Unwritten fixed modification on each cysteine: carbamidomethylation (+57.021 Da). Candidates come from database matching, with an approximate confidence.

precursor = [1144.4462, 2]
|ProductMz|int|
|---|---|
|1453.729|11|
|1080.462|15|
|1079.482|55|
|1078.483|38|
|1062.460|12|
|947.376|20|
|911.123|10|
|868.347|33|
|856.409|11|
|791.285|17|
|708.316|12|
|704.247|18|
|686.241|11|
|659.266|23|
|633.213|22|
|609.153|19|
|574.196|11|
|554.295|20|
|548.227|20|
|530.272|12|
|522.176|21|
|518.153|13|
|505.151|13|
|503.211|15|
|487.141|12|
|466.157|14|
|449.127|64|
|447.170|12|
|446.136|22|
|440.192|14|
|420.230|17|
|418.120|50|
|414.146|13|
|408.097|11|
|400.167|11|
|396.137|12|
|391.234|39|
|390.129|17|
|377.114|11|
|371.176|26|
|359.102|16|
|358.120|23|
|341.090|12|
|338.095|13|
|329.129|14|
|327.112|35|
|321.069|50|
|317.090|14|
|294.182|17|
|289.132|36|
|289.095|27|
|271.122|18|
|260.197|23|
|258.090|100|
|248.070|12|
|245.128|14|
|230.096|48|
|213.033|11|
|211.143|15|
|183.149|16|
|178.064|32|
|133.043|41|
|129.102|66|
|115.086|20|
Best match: PCCSQASCCVPICCQCKI (99%)
PTMs: only the fixed ones; Elemental formula: C87H146N28O30S7; Monoisotopic mass: 2286.8805 Da; Precursor error: -1.1 ppm; Matched intensity: 43%; Observed mass: 2286.878 Da; Order taken from the database: P1-C2, C8-V10, P11-I12, C14-Q15, K17-I18
Matched peaks:
260.197: y2
420.230: y3
708.316: y5
868.347: y6
1078.483: y8
258.090: b2
418.120: b3
505.151: b4
633.213: b5
704.247: b6
791.285: b7
530.272: y4-H2O
487.141: b4-H2O
686.241: b6-H2O
230.096: a2
390.129: a3
371.176: int PIC
408.097: int CCS
449.127: int CCQ
609.153: int CCQC
659.266: int PICCQ
133.043: immonium C(cam)

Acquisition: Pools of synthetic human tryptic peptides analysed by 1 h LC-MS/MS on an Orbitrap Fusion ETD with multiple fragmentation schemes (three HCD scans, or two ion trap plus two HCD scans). Experimental condition: run type: standard. Fragmented by HCD. These are synthetic peptides, not a digest.